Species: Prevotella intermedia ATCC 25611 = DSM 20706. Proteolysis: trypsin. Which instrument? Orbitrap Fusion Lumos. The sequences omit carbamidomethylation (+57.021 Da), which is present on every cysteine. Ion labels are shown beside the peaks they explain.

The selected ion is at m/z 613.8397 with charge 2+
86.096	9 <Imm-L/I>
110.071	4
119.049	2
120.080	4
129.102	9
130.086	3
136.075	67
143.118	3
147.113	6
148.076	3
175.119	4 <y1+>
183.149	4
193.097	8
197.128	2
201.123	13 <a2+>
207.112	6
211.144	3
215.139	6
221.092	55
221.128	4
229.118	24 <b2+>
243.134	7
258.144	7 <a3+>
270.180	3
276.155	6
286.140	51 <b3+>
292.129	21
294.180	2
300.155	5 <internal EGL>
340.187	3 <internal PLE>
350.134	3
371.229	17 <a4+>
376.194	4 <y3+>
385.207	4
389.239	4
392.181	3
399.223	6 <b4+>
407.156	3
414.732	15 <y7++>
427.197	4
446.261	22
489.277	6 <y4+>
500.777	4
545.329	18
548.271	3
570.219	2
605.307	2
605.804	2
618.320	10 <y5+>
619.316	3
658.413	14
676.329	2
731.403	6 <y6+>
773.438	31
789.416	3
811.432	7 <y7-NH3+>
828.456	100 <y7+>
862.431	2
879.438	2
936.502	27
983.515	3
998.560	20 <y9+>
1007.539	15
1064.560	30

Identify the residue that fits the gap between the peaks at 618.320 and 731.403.
Here the gap is 113.083, a match for leucine or isoleucine (L/I) with its residue mass of 113.084.

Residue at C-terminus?
R (arginine).

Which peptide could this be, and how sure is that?
VEGLPLEISNR
Confidence: 0.99
Another precursor seems to contribute: YGAYDIVGIEK/2 at m/z 614.32, with 147.113 y1+; 221.092 b2+; 276.155 y2+; 292.129 b3+; 389.239 y3+; 446.261 y4+; 545.329 y5+; 570.219 b5+; 658.413 y6+; 773.438 y7+; 936.502 y8+; 1007.539 y9+; 1064.560 y10+